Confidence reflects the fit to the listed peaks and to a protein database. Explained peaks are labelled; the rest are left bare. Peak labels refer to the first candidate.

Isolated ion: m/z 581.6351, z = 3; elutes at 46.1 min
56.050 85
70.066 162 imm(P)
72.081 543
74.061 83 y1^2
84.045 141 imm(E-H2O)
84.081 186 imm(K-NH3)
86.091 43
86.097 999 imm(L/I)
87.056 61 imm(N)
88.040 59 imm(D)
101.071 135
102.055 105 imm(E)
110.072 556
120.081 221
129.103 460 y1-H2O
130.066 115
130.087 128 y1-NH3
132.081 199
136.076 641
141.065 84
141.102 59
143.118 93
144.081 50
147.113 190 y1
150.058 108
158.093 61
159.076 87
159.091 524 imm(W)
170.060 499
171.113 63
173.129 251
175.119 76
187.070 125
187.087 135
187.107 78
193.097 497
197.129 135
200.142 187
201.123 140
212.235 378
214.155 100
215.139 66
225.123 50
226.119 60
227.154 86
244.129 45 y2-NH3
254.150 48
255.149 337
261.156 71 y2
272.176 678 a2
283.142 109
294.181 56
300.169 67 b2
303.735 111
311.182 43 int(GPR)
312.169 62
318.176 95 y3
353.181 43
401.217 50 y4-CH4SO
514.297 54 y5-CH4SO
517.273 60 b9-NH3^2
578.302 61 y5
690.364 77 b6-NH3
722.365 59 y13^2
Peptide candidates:
1. WIGPRPETIDLM[Oxidation]GNK - highly likely, 90%
Modifications: oxidation on M12
Monoisotopic mass: 1741.8821 Da
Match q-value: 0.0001
Residues whose order the peaks leave open: W1-I2, G3-D10, L11-M12

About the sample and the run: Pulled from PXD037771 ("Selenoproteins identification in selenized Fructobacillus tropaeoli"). The sample analysed here came from Fructobacillus tropaeoli. Recorded for this sample: strain: CRL 2034; material: cell-free extract; medium: MRSf; time: 24 h growth; extract: size-exclusion chromatography selenium peak fraction, trypsin digest. Proteins were subjected to digestion with trypsin. Spectra from Q Exactive HF, fragmentation method HCD.